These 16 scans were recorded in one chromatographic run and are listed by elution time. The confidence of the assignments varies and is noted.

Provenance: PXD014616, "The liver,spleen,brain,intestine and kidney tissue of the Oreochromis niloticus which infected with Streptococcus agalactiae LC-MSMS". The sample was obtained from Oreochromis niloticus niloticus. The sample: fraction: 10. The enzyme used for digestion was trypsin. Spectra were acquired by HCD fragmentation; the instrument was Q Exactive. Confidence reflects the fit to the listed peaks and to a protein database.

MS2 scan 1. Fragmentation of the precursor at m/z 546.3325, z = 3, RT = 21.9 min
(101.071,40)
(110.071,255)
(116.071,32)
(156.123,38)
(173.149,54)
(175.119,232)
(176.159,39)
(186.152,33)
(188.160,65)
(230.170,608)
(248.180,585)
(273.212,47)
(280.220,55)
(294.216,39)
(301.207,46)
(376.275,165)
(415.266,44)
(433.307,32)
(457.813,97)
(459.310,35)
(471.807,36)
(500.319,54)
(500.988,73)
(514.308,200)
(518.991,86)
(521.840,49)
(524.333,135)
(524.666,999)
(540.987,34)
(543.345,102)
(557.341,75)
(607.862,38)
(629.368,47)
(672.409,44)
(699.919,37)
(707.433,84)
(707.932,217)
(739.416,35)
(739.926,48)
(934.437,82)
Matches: {"[+229.1629]-K[+229.1629]QGGLGNM[+15.9949]K[+229.1629] isolated at M+1": "85%"}
Taxon: Oreochromis niloticus
Peak annotations: 376.275 (y_1), 294.216 (b_1++), 415.266 (b_4++), 471.807 (b_5++), 500.319 (b_6++), 557.341 (b_7++), 459.310 (y_2-CH4SO), 524.666 (prec-CH4SO+++), 101.071 (immonium Q), 230.170 (cleaved tag)

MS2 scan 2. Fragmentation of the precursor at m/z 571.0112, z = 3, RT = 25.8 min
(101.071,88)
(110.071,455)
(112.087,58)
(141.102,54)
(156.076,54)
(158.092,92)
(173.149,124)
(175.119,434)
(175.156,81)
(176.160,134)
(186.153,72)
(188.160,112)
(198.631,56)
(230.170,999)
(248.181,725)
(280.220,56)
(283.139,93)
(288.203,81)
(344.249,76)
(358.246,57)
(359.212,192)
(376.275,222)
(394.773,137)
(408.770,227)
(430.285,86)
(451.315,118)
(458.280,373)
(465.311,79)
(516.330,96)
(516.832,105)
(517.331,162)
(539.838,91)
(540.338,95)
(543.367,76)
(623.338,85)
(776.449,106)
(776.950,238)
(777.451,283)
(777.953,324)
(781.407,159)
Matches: {"[+229.1629]-K[+229.1629]QTIGTSC[+57.0215]K[+229.1629] isolated at M+1": "75%"}
Peak annotations: 376.275 (y_1), 623.338 (y_3), 781.407 (y_5), 358.246 (b_2++), 408.770 (b_3++), 465.311 (b_4++), 101.071 (immonium Q), 230.170 (cleaved tag)

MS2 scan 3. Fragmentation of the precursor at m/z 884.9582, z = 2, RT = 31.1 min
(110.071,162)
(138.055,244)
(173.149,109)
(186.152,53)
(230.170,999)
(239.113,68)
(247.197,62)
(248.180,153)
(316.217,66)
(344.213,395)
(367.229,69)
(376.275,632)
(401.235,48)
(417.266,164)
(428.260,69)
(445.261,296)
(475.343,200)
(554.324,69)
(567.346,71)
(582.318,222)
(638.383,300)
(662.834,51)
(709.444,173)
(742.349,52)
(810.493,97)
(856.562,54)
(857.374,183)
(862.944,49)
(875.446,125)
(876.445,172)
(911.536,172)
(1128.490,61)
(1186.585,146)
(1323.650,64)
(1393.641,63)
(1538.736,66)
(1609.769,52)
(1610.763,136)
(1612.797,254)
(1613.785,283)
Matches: {"[+229.1629]-NTHC[+57.0215]DTTSFVK[+229.1629] isolated at M+1": "99%"}
Taxon: Oreochromis niloticus
Peak annotations: 376.275 (y_1), 475.343 (y_2), 709.444 (y_4), 810.493 (y_5), 911.536 (y_6), 1186.585 (y_8), 1323.650 (y_9), 344.213 (b_1), 445.261 (b_2), 582.318 (b_3), 742.349 (b_4), 857.374 (b_5), 1128.490 (b_8-H2O), 316.217 (a_1), 417.266 (a_2), 554.324 (a_3), 875.446 (prec-H2O++), 239.113 (int TH), 110.071 (immonium H), 230.170 (cleaved tag)

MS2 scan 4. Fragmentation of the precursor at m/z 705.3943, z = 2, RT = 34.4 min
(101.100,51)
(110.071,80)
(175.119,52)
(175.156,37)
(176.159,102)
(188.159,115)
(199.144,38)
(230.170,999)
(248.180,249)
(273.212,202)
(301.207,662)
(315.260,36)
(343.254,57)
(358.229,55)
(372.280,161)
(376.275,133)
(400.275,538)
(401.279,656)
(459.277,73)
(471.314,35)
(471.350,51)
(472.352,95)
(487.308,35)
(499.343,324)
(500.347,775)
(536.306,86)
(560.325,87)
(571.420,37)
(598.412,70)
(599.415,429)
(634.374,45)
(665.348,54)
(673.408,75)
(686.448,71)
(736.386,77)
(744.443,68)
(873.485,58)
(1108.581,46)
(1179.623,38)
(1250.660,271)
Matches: {"[+229.1629]-AGTTLAEC[+57.0215]K[+229.1629] isolated at M+1": "99%"}
Taxon: Oreochromis niloticus
Peak annotations: 376.275 (y_1), 536.306 (y_2), 665.348 (y_3), 736.386 (y_4), 1108.581 (y_8), 301.207 (b_1), 358.229 (b_2), 459.277 (b_3), 560.325 (b_4), 673.408 (b_5), 744.443 (b_6), 873.485 (b_7), 273.212 (a_1), 230.170 (cleaved tag)

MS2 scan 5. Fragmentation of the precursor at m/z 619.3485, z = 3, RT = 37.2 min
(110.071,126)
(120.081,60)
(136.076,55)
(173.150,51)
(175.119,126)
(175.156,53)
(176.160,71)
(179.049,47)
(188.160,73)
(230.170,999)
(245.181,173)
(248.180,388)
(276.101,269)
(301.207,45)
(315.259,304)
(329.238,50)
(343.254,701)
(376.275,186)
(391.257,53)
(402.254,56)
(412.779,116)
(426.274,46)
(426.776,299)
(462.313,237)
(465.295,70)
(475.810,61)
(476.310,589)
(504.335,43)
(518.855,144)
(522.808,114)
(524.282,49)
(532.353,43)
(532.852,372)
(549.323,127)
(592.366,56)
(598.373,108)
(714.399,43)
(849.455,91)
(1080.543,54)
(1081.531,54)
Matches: {"[+229.1629]-K[+229.1629]QVDDFC[+57.0215]QK[+229.1629] isolated at M+1": "70%"}
Peak annotations: 376.275 (y_1), 504.335 (y_2), 465.295 (b_4++), 522.808 (b_5++), 120.081 (immonium F), 230.170 (cleaved tag)

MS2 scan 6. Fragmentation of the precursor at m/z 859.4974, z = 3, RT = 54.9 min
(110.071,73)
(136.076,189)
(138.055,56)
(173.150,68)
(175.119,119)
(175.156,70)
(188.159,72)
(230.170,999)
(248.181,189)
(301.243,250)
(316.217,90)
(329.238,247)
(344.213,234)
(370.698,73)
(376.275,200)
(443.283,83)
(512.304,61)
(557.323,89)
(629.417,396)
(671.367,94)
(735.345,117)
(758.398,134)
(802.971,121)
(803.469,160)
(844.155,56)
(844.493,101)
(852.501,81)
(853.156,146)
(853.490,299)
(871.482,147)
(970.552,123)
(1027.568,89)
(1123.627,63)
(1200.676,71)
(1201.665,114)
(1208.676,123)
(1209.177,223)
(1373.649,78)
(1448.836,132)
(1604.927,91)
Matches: {"[+229.1629]-VNNNSLVGVGYTQTLRPGVK[+229.1629] isolated at M+2": "99%"}
Taxon: Oreochromis niloticus
Peak annotations: 376.275 (y_1), 629.417 (y_4), 1448.836 (y_11), 1604.927 (y_13), 802.971 (y_13++), 852.501 (y_14++), 1123.627 (y_19++), 329.238 (b_1), 443.283 (b_2), 557.323 (b_3), 671.367 (b_4), 758.398 (b_5), 871.482 (b_6), 970.552 (b_7), 1027.568 (b_8), 301.243 (a_1), 853.156 (prec-NH3+++), 136.076 (immonium Y), 230.170 (cleaved tag), 803.469 (y_13++ iso1), 853.490 (prec-NH3+++ iso1)

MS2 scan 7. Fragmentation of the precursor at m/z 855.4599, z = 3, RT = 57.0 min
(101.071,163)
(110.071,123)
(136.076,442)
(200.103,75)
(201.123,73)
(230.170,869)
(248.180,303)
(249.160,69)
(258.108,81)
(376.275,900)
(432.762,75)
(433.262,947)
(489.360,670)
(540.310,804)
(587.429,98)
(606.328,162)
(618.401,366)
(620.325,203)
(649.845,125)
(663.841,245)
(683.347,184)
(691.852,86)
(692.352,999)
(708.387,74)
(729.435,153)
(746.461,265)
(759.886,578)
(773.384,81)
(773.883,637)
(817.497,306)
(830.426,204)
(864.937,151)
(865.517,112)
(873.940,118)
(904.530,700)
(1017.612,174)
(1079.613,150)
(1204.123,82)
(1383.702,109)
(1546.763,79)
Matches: {"[+229.1629]-K[+229.1629]YDVDC[+57.0215]SGYISAQELK[+229.1629] isolated at M+1": "99%"}
Taxon: Oreochromis niloticus
Peak annotations: 376.275 (y_1), 489.360 (y_2), 618.401 (y_3), 746.461 (y_4), 817.497 (y_5), 904.530 (y_6), 1017.612 (y_7), 587.429 (b_1), 865.517 (b_3), 433.262 (b_3++), 1079.613 (b_5), 540.310 (b_5++), 620.325 (b_6++), 663.841 (b_7++), 1383.702 (b_8), 692.352 (b_8++), 1546.763 (b_9), 773.883 (b_9++), 830.426 (b_10++), 873.940 (b_11++), 729.435 (y_4-NH3), 683.347 (b_8-H2O++), 864.937 (b_11-H2O++), 200.103 (int AQ), 201.123 (int IS), 258.108 (int QE), 101.071 (immonium Q), 136.076 (immonium Y), 230.170 (cleaved tag)

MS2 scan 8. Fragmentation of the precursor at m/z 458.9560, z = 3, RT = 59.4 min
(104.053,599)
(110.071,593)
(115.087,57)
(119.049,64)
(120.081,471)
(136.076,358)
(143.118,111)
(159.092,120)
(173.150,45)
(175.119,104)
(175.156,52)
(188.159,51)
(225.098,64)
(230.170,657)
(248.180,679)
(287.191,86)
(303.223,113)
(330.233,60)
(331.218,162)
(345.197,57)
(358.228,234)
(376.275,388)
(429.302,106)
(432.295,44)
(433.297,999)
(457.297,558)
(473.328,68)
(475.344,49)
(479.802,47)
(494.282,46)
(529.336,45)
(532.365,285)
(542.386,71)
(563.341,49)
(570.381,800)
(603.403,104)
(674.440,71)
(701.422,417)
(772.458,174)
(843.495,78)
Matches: {"[+229.1629]-GAVIMAAVGK[+229.1629]": "99%"}
Precursor mass error: -0.6 ppm | Taxon: Oreochromis niloticus
Peak annotations: 376.275 (y_1), 433.297 (y_2), 532.365 (y_3), 603.403 (y_4), 674.440 (y_5), 287.191 (b_1), 358.228 (b_2), 457.297 (b_3), 570.381 (b_4), 701.422 (b_5), 772.458 (b_6), 843.495 (b_7), 330.233 (a_2), 429.302 (a_3), 542.386 (a_4), 104.053 (immonium M), 230.170 (cleaved tag)

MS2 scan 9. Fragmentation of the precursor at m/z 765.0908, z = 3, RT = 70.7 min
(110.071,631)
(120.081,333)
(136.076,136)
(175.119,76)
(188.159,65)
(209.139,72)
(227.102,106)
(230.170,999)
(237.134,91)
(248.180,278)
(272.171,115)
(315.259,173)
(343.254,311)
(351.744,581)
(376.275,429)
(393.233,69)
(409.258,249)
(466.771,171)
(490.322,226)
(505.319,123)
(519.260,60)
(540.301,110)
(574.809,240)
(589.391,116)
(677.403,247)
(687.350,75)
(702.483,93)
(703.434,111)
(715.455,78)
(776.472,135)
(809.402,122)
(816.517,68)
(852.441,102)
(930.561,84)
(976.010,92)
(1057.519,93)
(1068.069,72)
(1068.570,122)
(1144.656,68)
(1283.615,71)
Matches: {"[+229.1629]-LFVGGLNVDTDDDGLRK[+229.1629] isolated at M+1": "99%"}
Taxon: Oreochromis niloticus
Peak annotations: 376.275 (y_1), 702.483 (y_4), 351.744 (y_4++), 409.258 (y_5++), 466.771 (y_6++), 574.809 (y_8++), 852.441 (y_14++), 343.254 (b_1), 490.322 (b_2), 589.391 (b_3), 703.434 (b_5), 816.517 (b_6), 930.561 (b_7), 1144.656 (b_9), 315.259 (a_1), 120.081 (immonium F), 230.170 (cleaved tag)

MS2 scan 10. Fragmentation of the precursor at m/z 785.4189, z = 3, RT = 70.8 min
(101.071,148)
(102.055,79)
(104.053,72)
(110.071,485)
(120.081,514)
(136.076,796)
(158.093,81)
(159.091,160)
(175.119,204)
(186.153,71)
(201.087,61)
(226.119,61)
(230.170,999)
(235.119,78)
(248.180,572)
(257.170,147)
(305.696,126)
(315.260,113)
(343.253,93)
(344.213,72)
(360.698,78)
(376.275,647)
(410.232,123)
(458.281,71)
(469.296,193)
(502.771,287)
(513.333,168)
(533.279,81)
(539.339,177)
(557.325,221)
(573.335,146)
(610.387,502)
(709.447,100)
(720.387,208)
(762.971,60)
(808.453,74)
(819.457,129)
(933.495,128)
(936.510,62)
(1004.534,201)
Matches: {"[+229.1629]-NVNYVNAYAEFVEPHK[+229.1629] isolated at M+2": "99%"}
Taxon: Oreochromis niloticus
Peak annotations: 376.275 (y_1), 513.333 (y_2), 257.170 (y_2++), 610.387 (y_3), 305.696 (y_3++), 344.213 (b_1), 557.325 (b_3), 720.387 (b_4), 819.457 (b_5), 933.495 (b_6), 1004.534 (b_7), 201.087 (int AE), 235.119 (int PH), 102.055 (immonium E), 110.071 (immonium H), 120.081 (immonium F), 136.076 (immonium Y), 230.170 (cleaved tag)

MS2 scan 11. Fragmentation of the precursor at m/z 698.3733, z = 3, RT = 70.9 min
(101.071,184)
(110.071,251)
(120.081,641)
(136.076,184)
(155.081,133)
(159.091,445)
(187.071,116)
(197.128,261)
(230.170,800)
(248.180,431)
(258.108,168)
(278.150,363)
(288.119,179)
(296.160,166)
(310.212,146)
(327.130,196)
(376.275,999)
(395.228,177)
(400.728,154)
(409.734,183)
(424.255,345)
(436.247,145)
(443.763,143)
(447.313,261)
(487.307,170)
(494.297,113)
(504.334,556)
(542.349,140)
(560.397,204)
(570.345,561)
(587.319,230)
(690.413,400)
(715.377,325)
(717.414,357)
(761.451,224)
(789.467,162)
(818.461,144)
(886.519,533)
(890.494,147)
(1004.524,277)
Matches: {"[+229.1629]-GPSVFTADAQEAWQK[+229.1629]": "99%"}
Precursor mass error: -0.7 ppm | Taxon: Oreochromis niloticus
Peak annotations: 376.275 (y_1), 504.334 (y_2), 690.413 (y_3), 761.451 (y_4), 890.494 (y_5), 570.345 (b_4), 717.414 (b_5), 818.461 (b_6), 1004.524 (b_8), 487.307 (y_2-NH3), 542.349 (a_4), 187.071 (int AD), 258.108 (int QE), 288.119 (int TAD), 101.071 (immonium Q), 120.081 (immonium F), 159.091 (immonium W), 230.170 (cleaved tag)

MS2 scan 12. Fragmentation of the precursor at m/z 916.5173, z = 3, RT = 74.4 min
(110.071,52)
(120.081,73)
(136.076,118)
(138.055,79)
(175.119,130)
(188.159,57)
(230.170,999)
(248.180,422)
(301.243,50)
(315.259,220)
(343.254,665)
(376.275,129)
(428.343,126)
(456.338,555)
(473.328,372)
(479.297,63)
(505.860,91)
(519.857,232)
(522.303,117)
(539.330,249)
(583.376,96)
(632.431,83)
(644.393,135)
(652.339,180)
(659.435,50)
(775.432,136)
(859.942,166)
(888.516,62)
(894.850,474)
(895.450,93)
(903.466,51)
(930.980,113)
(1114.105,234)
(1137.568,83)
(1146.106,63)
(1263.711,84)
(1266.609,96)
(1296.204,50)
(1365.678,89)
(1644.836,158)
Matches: {"[+229.1629]-LIPQK[+229.1629]PM[+15.9949]VVESFSNYPPLGR isolated at M+1": "75%", "[+229.1629]-LIPQK[+229.1629]P[+15.9949]MVVESFSNYPPLGR isolated at M+1": "10%"}
The doubt is over which residue is modified.
Peak annotations (top candidate): 175.119 (y_1), 539.330 (y_5), 903.466 (y_8), 1137.568 (y_10), 1266.609 (y_11), 1365.678 (y_12), 1146.106 (y_18++), 343.254 (b_1), 456.338 (b_2), 519.857 (b_5++), 522.303 (y_5-NH3), 1644.836 (y_15-CH4SO), 1114.105 (y_18-CH4SO++), 315.259 (a_1), 428.343 (a_2), 894.850 (prec-CH4SO+++), 583.376 (int PQK[+229.1629]), 120.081 (immonium F), 136.076 (immonium Y), 230.170 (cleaved tag)

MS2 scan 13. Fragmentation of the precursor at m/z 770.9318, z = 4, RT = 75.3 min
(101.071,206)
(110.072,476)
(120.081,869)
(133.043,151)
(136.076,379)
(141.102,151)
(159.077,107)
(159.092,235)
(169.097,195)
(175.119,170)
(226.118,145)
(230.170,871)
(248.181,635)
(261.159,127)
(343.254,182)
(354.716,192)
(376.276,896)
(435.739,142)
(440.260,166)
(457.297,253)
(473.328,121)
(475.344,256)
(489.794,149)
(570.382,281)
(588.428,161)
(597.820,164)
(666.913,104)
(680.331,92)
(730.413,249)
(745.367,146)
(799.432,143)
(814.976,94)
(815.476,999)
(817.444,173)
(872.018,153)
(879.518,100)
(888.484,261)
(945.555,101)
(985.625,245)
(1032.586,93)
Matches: {"[+229.1629]-LNIC[+57.0215]SAQSSFLPAEEK[+229.1629]EELVK[+229.1629] isolated at M+1": "98%"}
Taxon: Oreochromis niloticus
Peak annotations: 376.276 (y_1), 475.344 (y_2), 588.428 (y_3), 666.913 (y_7++), 815.476 (y_10++), 872.018 (y_11++), 945.555 (y_12++), 1032.586 (y_14++), 343.254 (b_1), 457.297 (b_2), 570.382 (b_3), 730.413 (b_4), 817.444 (b_5), 888.484 (b_6), 799.432 (b_5-H2O), 141.102 (int PA-CO), 159.077 (int SA), 169.097 (int PA), 261.159 (int FL), 101.071 (immonium Q), 120.081 (immonium F), 133.043 (immonium C(cam)), 230.170 (cleaved tag)

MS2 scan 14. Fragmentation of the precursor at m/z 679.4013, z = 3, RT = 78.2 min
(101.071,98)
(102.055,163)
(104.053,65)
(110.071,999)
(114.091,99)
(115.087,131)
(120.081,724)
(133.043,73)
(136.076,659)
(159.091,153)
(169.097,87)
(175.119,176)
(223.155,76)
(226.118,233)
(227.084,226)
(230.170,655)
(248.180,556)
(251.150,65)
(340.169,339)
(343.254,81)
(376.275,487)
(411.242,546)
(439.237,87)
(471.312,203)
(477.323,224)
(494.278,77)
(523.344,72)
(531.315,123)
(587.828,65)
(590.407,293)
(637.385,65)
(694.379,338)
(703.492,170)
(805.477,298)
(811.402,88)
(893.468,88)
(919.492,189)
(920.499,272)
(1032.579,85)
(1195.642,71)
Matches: {"[+229.1629]-GLMYPQIYHILTK[+229.1629] isolated at M+1": "99%"}
Taxon: Oreochromis niloticus
Peak annotations: 376.275 (y_1), 477.323 (y_2), 590.407 (y_3), 703.492 (y_4), 531.315 (b_3), 694.379 (b_4), 919.492 (b_6), 1032.579 (b_7), 1195.642 (b_8), 101.071 (immonium Q), 104.053 (immonium M), 110.071 (immonium H), 136.076 (immonium Y), 230.170 (cleaved tag), 920.499 (b_6 iso1)

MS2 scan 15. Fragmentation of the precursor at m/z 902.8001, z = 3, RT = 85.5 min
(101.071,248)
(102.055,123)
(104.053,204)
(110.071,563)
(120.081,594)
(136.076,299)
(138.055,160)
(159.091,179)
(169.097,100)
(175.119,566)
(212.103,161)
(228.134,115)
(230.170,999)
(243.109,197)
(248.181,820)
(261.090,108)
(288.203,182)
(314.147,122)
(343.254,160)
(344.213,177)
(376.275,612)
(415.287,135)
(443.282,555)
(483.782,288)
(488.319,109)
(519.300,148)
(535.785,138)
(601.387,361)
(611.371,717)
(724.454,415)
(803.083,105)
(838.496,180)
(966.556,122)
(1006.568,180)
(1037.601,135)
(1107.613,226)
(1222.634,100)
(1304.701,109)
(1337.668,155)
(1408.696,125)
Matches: {"[+229.1629]-NVPAINQAMEADDTGNSIFTVLR isolated at M+1": "99%"}
Taxon: Oreochromis niloticus
Peak annotations: 175.119 (y_1), 288.203 (y_2), 488.319 (y_4), 1006.568 (y_9), 1107.613 (y_10), 1222.634 (y_11), 1337.668 (y_12), 1408.696 (y_13), 344.213 (b_1), 443.282 (b_2), 611.371 (b_4), 724.454 (b_5), 838.496 (b_6), 966.556 (b_7), 1037.601 (b_8), 415.287 (a_2), 169.097 (int PA), 228.134 (int IN), 243.109 (int NQ), 261.090 (int ME), 314.147 (int NQA), 101.071 (immonium Q), 102.055 (immonium E), 104.053 (immonium M), 120.081 (immonium F), 230.170 (cleaved tag)

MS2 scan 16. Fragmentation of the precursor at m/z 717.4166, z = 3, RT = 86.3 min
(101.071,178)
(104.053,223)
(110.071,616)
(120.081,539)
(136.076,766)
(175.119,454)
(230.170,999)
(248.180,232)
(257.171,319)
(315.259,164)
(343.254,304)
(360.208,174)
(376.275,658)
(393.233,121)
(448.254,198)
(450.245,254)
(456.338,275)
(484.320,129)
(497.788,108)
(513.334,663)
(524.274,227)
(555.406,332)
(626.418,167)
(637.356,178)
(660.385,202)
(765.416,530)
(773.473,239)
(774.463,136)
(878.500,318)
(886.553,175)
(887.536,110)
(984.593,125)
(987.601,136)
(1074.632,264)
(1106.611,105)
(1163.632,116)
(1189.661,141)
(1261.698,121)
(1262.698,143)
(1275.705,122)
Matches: {"[+229.1629]-YMLQIIDGVNFIHK[+229.1629] isolated at M+1": "99%"}
Taxon: Oreochromis niloticus
Peak annotations: 376.275 (y_1), 513.334 (y_2), 257.171 (y_2++), 626.418 (y_3), 887.536 (y_5), 393.233 (b_1), 524.274 (b_2), 637.356 (b_3), 765.416 (b_4), 878.500 (b_5), 1106.611 (b_7), 1163.632 (b_8), 1262.698 (b_9), 101.071 (immonium Q), 104.053 (immonium M), 110.071 (immonium H), 120.081 (immonium F), 136.076 (immonium Y), 230.170 (cleaved tag)